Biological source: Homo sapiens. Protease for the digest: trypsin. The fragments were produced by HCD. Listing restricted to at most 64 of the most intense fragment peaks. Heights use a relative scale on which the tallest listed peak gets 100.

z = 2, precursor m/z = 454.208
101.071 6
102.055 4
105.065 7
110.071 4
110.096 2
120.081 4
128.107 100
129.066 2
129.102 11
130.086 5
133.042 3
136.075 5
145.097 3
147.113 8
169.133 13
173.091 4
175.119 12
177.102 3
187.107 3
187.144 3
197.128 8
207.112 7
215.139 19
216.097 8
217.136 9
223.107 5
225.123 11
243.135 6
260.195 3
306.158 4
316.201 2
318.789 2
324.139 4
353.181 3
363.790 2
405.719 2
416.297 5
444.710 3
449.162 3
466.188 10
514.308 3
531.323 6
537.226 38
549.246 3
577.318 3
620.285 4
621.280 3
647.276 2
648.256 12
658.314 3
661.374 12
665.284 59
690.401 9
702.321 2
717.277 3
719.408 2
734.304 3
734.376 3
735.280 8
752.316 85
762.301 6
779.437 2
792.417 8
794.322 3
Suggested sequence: [Acetyl]-LSQAC[Carbamidomethyl]MR, probability 0.99
Mods: acetylation on the N-terminus and carbamidomethylation on C5
Calculated mass: 906.4052 Da
From protein: 3-hydroxyisobutyryl-CoA hydrolase, mitochondrial (HIBCH, Q6NVY1)
Organism: Homo sapiens
Neutral mass: 906.401 Da
Order not shown by the fragments: none
Marked peaks: {"Imm-Q": 101.071, "a1": 128.107, "Imm-C(cam)": 133.042, "y1": 175.119, "a2": 215.139, "SQ internal": 216.097, "b2-H2O": 225.123, "b2": 243.135, "y2": 306.158, "b3-H2O": 353.181, "y3-NH3": 449.162, "y3": 466.188, "y4": 537.226, "y5-NH3": 648.256, "y5": 665.284, "y6-H2O": 734.304, "y6": 752.316}